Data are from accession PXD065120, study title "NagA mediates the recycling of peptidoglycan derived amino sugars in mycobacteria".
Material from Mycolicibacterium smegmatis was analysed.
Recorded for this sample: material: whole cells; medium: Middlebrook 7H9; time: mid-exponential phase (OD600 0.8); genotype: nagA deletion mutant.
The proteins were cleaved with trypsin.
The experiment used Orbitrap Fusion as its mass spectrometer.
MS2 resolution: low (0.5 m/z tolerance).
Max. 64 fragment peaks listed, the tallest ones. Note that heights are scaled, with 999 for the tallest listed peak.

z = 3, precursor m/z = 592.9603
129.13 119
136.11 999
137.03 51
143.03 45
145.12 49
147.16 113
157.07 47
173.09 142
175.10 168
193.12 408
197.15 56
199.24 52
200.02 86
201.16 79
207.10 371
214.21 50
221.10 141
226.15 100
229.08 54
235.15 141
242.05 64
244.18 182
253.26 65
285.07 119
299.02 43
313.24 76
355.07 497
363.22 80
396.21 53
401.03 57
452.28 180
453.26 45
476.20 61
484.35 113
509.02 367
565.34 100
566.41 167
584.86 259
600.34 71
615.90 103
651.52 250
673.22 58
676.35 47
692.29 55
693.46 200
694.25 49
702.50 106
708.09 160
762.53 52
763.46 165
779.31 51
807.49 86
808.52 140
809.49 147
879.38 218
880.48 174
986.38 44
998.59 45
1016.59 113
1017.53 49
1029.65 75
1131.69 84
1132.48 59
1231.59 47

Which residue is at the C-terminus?
R = arginine.

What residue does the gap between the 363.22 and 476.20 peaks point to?
The interval measures 112.98 and matches leucine or isoleucine (L/I), residue mass 113.08.

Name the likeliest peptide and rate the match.
YAQLAVDHADQLGGYR
Match confidence: 0.99

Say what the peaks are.
* 136.11 = immonium Y
* 157.07 = y1-H2O+
* 175.10 = y1+
* 207.10 = a2+
* 235.15 = b2+
* 363.22 = b3+
* 452.28 = y4+
* 453.26 = y4+ isotope
* 476.20 = b4+
* 509.02 = y9++
* 565.34 = y5+
* 566.41 = y10++
* 615.90 = y11++
* 651.52 = y12++
* 676.35 = y6-NH3+
* 693.46 = y6+
* 708.09 = y13++
* 807.49 = y15++
* 808.52 = y7+
* 879.38 = y8+
* 998.59 = y9-H2O+
* 1016.59 = y9+
* 1017.53 = y9+ isotope
* 1131.69 = y10+

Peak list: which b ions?
b2, b3 and b4.

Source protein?
1D-myo-inositol 2-acetamido-2-deoxy-alpha-D-glucopyranoside deacetylase (mshB, A0R2I7), residues 55 to 70.

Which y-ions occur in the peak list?
y1, y4, y5, y6, y7, y8, y9, y10, y11, y12, y13 and y15.

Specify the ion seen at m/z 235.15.
What appears at m/z 235.15 is b2+, namely the first 2 residues (YA), charge 1+.